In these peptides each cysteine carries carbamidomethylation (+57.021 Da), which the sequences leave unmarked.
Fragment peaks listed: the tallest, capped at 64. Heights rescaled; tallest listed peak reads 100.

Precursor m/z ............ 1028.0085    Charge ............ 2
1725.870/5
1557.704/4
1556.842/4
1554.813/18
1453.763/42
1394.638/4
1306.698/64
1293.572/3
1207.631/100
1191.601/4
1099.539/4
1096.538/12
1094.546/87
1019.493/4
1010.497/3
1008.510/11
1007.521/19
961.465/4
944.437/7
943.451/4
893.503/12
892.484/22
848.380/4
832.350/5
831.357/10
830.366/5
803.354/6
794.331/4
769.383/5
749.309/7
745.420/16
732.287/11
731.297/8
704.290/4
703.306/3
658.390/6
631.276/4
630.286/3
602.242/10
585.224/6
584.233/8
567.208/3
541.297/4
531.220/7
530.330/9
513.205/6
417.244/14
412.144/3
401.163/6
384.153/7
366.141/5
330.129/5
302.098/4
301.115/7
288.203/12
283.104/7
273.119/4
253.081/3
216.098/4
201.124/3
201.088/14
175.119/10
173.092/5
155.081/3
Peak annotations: 175.119 (y1); 288.203 (y2); 417.244 (y3); 530.330 (y4); 658.390 (y5); 745.420 (y6); 892.484 (y7); 1007.521 (y8); 1094.546 (y9); 1207.631 (y10); 1306.698 (y11); 1453.763 (y12); 1554.813 (y13); 1725.870 (y15); 201.088 (b2); 330.129 (b3); 602.242 (b6); 749.309 (b7); 848.380 (b8); 961.465 (b9); 584.233 (b6-H2O); 731.297 (b7-H2O); 732.287 (b7-NH3); 830.366 (b8-H2O); 831.357 (b8-NH3); 943.451 (b9-H2O); 944.437 (b9-NH3); 1293.572 (b12-NH3); 173.092 (a2); 1019.493 (prec-NH3(2+)); 201.124 (int(IS)); 216.098 (int(NT)); 273.119 (int(GNT)); 283.104 (int(EGN-H2O)); 301.115 (int(EGN))
Ranking:
- AEEGNTFVISDFSQIELR [very strong]
Mass error: +3.3 ppm
Share of listed intensity explained: 79%
Bonds covered: 15 of 17
From protein: DNA polymerase I (polA, O67779)
Residues: 343-360
Order taken from the database: A1-E2, G4-N5

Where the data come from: Sample: Aquifex aeolicus. Experimental condition: strain: VF5; material: cells; medium: SME mineral medium with H2/CO2 and thiosulfate; time: late exponential phase; extract: soluble fraction. For digestion, trypsin was used. How were the spectra acquired? On Q Exactive, using HCD.